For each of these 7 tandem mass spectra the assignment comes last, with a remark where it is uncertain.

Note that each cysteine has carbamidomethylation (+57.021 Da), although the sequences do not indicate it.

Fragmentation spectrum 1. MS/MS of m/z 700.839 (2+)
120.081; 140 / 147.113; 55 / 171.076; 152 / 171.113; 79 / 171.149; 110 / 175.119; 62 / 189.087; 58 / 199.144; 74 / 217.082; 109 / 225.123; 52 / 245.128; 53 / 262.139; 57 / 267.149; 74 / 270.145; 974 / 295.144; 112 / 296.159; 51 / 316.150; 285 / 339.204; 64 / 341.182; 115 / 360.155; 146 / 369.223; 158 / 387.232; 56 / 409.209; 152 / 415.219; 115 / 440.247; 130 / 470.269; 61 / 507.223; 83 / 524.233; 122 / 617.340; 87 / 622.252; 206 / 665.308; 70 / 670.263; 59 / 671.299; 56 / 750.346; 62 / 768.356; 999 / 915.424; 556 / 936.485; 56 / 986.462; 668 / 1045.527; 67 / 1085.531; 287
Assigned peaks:
ion	m/z
y1 +K	147.113
y2 +D	262.139
y3 +F	409.209
y4 +D	524.233
y5 +F	671.299
y6 +P	768.356
y7 +F	915.424
y8 +A	986.462
y9 +V	1085.531
b2 +[+27.9949]-TS	217.082
b3 +V	316.150
b4 +V	415.219
y6-H2O	750.346
a2	189.087
internal-VA	171.113
internal-VV-CO	171.149
internal-VV	199.144
internal-FP	245.128
internal-PFD	360.155
internal-FPFD	507.223
internal-PFDFD	622.252
Imm-F	120.081
Ranking:
#1 [+27.9949]-TSVVAFPFDFDK (confidence 70%)
#2 TS[+27.9949]VVAFPFDFDK (confidence 10%)
#3 T[+27.9949]SVVAFPFDFDK (confidence 5%)
#4 anything else (confidence 15%)

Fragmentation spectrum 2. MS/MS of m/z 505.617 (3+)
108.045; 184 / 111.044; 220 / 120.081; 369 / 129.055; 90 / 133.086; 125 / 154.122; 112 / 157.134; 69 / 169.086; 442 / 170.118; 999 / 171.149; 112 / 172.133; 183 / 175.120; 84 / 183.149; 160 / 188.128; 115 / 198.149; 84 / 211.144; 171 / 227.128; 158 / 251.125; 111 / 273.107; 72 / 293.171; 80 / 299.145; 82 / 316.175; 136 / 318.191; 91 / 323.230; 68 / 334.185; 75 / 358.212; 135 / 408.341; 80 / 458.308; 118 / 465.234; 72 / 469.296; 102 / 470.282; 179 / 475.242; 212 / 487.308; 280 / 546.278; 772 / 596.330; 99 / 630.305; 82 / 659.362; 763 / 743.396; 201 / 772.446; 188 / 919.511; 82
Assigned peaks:
ion	m/z
y1 +R	175.120
y3 +NW	475.242
y4 +A	546.278
y5 +L	659.362
y6 +I	772.446
y7 +F	919.511
b2 +E[+14.0157]E	273.107
b5 +LPL	596.330
b6 +F	743.396
b4-H2O	465.234
internal-PLF	358.212
Imm-F	120.081
Ranking:
#1 E[+14.0157]ELPLFILANWR (confidence 45%)
#2 EE[+14.0157]LPLFILANWR (confidence 45%)

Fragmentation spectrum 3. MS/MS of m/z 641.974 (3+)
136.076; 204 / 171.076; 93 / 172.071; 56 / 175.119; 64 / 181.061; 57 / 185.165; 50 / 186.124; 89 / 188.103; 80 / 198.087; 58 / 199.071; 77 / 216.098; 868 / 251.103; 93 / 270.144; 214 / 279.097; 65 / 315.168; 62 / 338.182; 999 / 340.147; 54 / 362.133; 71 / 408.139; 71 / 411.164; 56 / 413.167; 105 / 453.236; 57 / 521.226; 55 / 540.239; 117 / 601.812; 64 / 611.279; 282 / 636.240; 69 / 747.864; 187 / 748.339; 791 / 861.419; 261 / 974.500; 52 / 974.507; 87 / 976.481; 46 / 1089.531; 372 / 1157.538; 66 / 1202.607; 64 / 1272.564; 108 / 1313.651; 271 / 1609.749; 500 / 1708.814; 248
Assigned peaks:
ion	m/z
y1 +R	175.119
y2 +Y	338.182
y4 +SD	540.239
y5 +A	611.279
y6 +H	748.339
y7 +L	861.419
y8 +L	974.507
y9 +D	1089.531
y10 +I	1202.607
y10 2+	601.812
y12 2+ +YT[+27.9949]	747.864
y13 +D	1609.749
y14 +V	1708.814
b2 +TN	216.098
b3 +V	315.168
b11	1313.651
b2-H2O	198.087
b2-NH3	199.071
b4-NH3	413.167
a2	188.103
internal-DY-CO	251.103
internal-DY	279.097
internal-DYT[+27.9949]	408.139
internal-HASD	411.164
internal-DYT[+27.9949]I	521.226
Imm-Y	136.076
Ranking:
#1 TNVDYT[+27.9949]IDLLHASDYR (confidence 90%)
Formula: C84H126N22O30 | Calculated monoisotopic mass: 1922.9010 Da | Share of listed intensity explained: 85% | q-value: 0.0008 | Order taken from the database: T1-N2, Y5-T6, S13-D14

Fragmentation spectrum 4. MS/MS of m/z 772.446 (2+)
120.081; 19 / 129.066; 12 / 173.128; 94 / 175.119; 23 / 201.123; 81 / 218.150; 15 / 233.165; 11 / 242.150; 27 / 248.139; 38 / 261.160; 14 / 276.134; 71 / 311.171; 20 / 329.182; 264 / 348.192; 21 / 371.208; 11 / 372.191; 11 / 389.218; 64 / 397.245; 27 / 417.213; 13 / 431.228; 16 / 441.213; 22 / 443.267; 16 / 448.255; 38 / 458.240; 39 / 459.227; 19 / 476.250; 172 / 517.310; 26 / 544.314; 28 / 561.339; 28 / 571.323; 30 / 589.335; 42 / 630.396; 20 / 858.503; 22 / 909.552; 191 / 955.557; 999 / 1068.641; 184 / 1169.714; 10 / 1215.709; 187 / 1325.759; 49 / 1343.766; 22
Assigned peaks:
ion	m/z
y1 +R	175.119
y5	517.310
y6 +I	630.396
y8 +S[+27.9949]I	858.503
y9 +P	955.557
y10 +L	1068.641
y11 +F	1215.709
y12 +Q	1343.766
b2 +SL	201.123
b3 +Q	329.182
b4 +F	476.250
b5 +L	589.335
y12-H2O	1325.759
b3-H2O	311.171
b4-H2O	458.240
b4-NH3	459.227
b5-H2O	571.323
a2	173.128
a4	448.255
a5	561.339
internal-FL-CO	233.165
internal-LQ	242.150
internal-QF-CO	248.139
internal-FL	261.160
internal-QF	276.134
internal-LQF	389.218
Imm-F	120.081
Ranking:
#1 SLQFLPS[+27.9949]IISAALR (confidence 90%)
Formula: C71H118N18O20 | Calculated monoisotopic mass: 1542.8770 Da | Share of listed intensity explained: 87% | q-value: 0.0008 | Order taken from the database: S1-L2, S7-I8, S10-L13

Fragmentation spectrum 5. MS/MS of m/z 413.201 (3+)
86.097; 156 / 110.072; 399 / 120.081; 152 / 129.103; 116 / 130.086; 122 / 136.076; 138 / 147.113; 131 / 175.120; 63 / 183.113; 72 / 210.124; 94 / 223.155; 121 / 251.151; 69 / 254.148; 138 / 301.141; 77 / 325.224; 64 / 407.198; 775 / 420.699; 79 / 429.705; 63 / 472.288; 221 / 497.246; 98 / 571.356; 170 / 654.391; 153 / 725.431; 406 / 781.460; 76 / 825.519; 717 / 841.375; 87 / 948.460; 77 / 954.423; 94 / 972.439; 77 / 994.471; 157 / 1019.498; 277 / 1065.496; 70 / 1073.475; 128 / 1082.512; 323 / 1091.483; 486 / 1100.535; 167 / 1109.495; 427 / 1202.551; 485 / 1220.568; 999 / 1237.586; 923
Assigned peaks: -
Ranking: no peptide assigned

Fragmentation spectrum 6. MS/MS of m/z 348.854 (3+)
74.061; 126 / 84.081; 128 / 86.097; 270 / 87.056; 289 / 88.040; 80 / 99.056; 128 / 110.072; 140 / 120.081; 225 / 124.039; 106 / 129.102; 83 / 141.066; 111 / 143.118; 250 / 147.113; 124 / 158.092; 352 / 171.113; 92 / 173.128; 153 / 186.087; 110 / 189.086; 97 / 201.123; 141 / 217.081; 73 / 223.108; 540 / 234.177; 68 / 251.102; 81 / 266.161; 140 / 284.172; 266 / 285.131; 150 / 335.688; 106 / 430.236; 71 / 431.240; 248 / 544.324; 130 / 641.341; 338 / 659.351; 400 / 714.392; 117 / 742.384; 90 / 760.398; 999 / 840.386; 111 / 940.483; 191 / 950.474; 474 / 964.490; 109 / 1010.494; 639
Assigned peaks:
ion	m/z
y1 +K	147.113
y1 2+	74.061
y2 +H	284.172
y3 +F	431.240
y4 +I	544.324
y5 +S[+27.9949]	659.351
y6 +T	760.398
y7 2+ +V	430.236
b2 +NA	186.087
y1-H2O	129.102
y2-H2O	266.161
y5-H2O	641.341
y6-H2O	742.384
a1	87.056
a2	158.092
internal-AV-CO	143.118
internal-AV	171.113
internal-VT-CO	173.128
internal-TS[+27.9949]-CO	189.086
internal-VT	201.123
internal-TS[+27.9949]	217.081
Imm-K-NH3	84.081
Imm-L/I	86.097
Imm-H	110.072
Imm-F	120.081
Ranking:
#1 NAVTS[+27.9949]IFHK (confidence 90%)
Formula: C47H73N13O14 | Calculated monoisotopic mass: 1043.5400 Da | Share of listed intensity explained: 64% | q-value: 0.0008 | Order taken from the database: N1-A2

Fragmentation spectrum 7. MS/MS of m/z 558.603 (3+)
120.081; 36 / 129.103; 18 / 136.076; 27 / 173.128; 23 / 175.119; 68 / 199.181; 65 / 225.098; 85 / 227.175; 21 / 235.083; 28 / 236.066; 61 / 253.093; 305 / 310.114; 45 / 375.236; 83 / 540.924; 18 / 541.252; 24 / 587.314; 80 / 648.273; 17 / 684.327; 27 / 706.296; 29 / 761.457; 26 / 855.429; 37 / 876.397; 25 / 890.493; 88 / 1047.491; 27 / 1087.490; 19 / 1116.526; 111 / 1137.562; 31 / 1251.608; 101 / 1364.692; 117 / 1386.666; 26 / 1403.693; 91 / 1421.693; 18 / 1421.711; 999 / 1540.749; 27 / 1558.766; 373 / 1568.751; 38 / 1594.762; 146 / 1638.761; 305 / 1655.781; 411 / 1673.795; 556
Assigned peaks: -
Ranking: no confident match

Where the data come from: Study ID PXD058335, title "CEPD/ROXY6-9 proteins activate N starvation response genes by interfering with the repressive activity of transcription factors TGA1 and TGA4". Organism of origin: Arabidopsis thaliana. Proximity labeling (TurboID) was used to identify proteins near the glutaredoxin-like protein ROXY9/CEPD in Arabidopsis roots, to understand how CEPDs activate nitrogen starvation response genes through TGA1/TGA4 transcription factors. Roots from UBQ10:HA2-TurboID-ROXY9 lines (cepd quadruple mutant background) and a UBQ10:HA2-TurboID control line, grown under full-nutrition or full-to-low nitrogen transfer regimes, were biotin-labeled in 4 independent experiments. For digestion, trypsin was used. Acquisition was done on Q Exactive HF. Note that fragments of known charge are reported as if singly charged.